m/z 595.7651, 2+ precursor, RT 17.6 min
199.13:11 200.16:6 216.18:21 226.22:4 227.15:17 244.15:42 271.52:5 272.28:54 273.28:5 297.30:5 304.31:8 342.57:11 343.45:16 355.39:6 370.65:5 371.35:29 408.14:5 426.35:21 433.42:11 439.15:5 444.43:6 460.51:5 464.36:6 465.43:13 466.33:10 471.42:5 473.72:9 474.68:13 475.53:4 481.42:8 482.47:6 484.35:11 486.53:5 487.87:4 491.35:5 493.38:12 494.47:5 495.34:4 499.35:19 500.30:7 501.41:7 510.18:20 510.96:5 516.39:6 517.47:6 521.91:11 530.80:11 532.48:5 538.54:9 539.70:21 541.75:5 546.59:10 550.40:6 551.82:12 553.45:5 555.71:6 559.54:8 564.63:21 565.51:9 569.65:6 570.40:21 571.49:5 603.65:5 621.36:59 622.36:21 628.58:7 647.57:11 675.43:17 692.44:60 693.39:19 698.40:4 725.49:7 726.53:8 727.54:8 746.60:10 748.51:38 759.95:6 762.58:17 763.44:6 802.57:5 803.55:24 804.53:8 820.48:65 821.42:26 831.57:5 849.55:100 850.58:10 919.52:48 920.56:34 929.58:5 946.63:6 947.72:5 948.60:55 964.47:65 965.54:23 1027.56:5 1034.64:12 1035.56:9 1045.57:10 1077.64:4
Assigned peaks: 820.48: y8 | 692.44: y7 | 621.36: y6 | 272.28: b2 | 919.52: y9 | 244.15: a2 | 920.56: y9 13C | 371.35: b3 | 821.42: y8 13C | 570.40: b5 | 622.36: y6 13C | 499.35: b4 | 693.39: y7 13C | 675.43: y7-17 | 343.45: a3 | 493.38: y4 | 1034.64: y10 | 1035.56: y10 13C | 481.42: b4-18 | 500.30: b4 13C | 571.49: b5 13C | 553.45: b5-17 | 494.47: y4 13C | 471.42: a4 | 1027.56: b10-17 | 698.40: b7
Hits:
- [Carbamidomethyl]-VDVQAGAC[Carbamidomethyl]EGK: fair
- VD[Carbamidomethyl]VQAGAC[Carbamidomethyl]EGK: speculative
Neutral mass: 1189.516 Da

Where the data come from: Sample: Homo sapiens. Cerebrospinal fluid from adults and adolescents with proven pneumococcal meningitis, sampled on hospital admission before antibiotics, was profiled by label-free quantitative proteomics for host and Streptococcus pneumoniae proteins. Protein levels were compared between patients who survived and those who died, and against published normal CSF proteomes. Conditions of this sample: material: cerebrospinal fluid; clinical group: pneumococcal meningitis; time: hospital admission, before antibiotics. Protease for the digest: trypsin. The peptide ions were fragmented by CID; the mass spectrometer was LTQ Orbitrap. Expect fragment mass errors of up to 0.5 m/z.